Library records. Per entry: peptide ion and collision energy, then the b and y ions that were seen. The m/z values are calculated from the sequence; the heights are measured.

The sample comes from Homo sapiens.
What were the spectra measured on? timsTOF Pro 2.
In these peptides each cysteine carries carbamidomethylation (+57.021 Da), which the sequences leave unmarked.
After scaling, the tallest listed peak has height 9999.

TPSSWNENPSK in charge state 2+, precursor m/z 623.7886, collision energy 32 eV
    331.198|8354 y3
    445.241|5751 y4
    559.251|1506 b5
    574.283|1506 y5
    673.294|6850 b6
    688.326|4108 y6
    802.337|6161 b7
    874.405|9999 y7
    961.437|1506 y8
    1048.469|1506 y9
    1145.522|1506 y10

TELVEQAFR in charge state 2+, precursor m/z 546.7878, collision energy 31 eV
    231.098|5444 b2
    393.224|4809 y3
    521.283|5825 y4
    650.326|4809 y5
    749.394|9999 y6
    862.478|2912 y7

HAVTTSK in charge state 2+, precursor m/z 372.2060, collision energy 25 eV
    209.103|2873 b2
    234.145|3510 y2
    308.172|9999 b3
    335.193|4255 y3
    409.219|2553 b4
    436.240|5639 y4
    510.267|1064 b5
    535.309|2978 y5
    606.346|5317 y6

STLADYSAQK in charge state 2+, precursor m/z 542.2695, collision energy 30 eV
    275.171|933 y2
    302.171|1082 b3
    346.208|1529 y3
    373.208|1529 b4
    433.241|2090 y4
    596.304|2910 y5
    711.331|9999 y6
    782.368|7275 y7
    895.452|4030 y8
    996.500|410 y9

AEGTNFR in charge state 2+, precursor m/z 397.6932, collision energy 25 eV
    322.187|1625 y2
    436.230|2468 y3
    537.278|2468 y4
    594.299|9999 y5
    723.342|1282 y6

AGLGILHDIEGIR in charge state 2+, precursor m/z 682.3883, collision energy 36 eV
    299.171|9999 b4
    412.255|7060 b5
    587.351|3410 y5
    662.398|3530 b7
    702.378|4470 y6
    777.425|1294 b8

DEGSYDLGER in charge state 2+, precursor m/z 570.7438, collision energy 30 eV
    245.077|4016 b2
    302.098|4785 b3
    304.162|4357 y2
    361.183|3503 y3
    389.130|7778 b4
    474.267|5981 y4
    552.194|3759 b5
    589.294|7177 y5
    667.221|854 b6
    752.357|7265 y6
    839.389|9999 y7
    896.411|6152 y8

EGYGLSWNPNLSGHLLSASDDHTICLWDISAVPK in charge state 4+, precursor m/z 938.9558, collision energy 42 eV
    244.166|7499 y2
    343.234|5893 y3
    350.135|6430 b3
    501.303|5180 y5
    607.272|9999 b6
    756.847|7143 b14²⁺
    793.352|3928 b7
    1176.038|6962 b22²⁺
    1301.692|4106 y11

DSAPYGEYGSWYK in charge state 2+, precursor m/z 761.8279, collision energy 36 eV
    310.176|9999 y2
    371.156|6249 b4
    496.255|4218 y3
    534.219|5468 b5
    583.287|1719 y4
    591.241|6406 b6
    640.309|1719 y5
    803.372|1719 y6
    932.415|1719 y7
    989.436|1719 y8
    1027.400|3906 b10
    1249.552|2031 y10

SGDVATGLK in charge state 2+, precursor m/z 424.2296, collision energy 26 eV
    260.088|3808 b3
    260.197|2190 y2
    317.218|1142 y3
    359.156|3999 b4
    418.266|4760 y4
    430.193|2095 b5
    489.303|9999 y5
    588.262|4189 b7
    588.372|4760 y6
    703.398|7714 y7
    760.420|4475 y8

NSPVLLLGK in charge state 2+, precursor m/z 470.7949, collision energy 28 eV
    317.218|9545 y3
    430.302|8407 y4
    511.287|9999 b5
    543.386|9999 y5
    642.455|6362 y6
    739.508|9545 y7